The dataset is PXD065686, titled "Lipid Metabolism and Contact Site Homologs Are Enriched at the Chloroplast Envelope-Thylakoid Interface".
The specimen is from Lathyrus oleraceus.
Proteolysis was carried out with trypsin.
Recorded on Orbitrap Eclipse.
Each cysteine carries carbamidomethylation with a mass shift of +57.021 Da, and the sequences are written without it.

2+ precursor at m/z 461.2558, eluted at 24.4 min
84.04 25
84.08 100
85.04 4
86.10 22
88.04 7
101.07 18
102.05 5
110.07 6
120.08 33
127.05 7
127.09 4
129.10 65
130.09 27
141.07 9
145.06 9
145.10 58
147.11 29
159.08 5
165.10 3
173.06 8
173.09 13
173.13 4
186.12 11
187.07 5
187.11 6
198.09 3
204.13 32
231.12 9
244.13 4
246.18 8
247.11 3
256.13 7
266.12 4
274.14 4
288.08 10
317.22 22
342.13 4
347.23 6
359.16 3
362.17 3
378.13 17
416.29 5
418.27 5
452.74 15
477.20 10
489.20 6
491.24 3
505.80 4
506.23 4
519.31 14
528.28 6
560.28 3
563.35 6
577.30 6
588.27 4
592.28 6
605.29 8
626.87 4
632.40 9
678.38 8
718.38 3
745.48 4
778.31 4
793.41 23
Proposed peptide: KDDFVLGK, 99%
Modified residues: none
Formula: C42H68N10O13
Monoisotopic mass: 920.4967 Da
Precursor error: +0.3 ppm
Protein's organism: Pisum sativum
Precursor neutral mass: 920.497 Da
What each peak is: 84.08 immonium K-NH3, 86.10 immonium L/I, 88.04 immonium D, 120.08 immonium F, 129.10 y1-H2O, 130.09 y1-NH3, 147.11 y1, 186.12 y2-H2O, 187.11 y2-NH3, 204.13 y2, 244.13 b2, 317.22 y3, 342.13 b3-NH3, 359.16 b3, 378.13 DDF internal, 416.29 y4, 452.74 precursor-NH3++, 477.20 DDFV internal, 489.20 b4-NH3, 506.23 b4, 563.35 y5, 577.30 a5, 588.27 b5-NH3, 605.29 b5, 678.38 y6, 718.38 b6, 793.41 y7
Likely co-fragmented peptide: TADGDEGGKHQLITATVK (4+), giving 173.09 b2, 246.18 y2, 347.23 y3, 418.27 y4, 519.31 y5, 632.40 y6, 745.48 y7